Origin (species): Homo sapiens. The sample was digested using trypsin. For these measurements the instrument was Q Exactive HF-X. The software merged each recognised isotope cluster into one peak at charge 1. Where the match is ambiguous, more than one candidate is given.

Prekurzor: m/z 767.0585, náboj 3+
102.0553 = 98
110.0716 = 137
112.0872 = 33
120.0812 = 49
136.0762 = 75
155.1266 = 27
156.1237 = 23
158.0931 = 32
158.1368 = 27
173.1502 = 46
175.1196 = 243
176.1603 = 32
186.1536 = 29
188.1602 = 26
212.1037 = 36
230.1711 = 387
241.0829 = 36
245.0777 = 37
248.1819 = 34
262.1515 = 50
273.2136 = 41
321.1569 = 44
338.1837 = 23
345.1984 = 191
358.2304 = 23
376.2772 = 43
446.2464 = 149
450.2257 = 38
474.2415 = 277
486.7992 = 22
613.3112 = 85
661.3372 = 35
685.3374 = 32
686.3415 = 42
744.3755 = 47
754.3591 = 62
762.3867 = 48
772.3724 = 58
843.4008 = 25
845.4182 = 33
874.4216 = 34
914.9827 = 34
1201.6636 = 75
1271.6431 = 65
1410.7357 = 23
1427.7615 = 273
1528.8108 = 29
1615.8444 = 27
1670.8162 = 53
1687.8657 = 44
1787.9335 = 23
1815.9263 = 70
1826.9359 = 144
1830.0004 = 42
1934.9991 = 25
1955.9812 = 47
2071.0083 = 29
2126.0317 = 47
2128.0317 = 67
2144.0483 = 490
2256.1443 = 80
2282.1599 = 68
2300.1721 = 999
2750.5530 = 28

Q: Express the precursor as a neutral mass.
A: 2298.154 Da [(m/z − 1.00728) × 3].

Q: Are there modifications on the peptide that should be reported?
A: Yes. The peptide carries the following: a TMT 6/10/11-plex tag on the N-terminus and a TMT 6/10/11-plex tag on K9.

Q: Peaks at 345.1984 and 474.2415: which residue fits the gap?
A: Taking the difference yields 129.0431, in agreement with glutamate (E), residue mass 129.0426.

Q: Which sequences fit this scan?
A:
* [+229.1629]-DEPNSTPEK[+229.1629]TEQFYR | 99%

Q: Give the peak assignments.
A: 175.1196 y1; 338.1837 y2; 613.3112 y4; 843.4008 y6; 345.1984 b1; 474.2415 b2; 685.3374 b4; 772.3724 b5; 158.0931 y1-NH3; 321.1569 y2-NH3; 754.3591 b5-H2O; 446.2464 a2; 744.3755 a5; 102.0553 Imm-E; 112.0872 Imm-R-NH3; 120.0812 Imm-F; 136.0762 Imm-Y; 230.1711 tag ion

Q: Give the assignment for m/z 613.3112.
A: m/z 613.3112 is y4: the last 4 residues (QFYR), charge 1+.

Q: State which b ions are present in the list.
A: b1, b2, b4 and b5.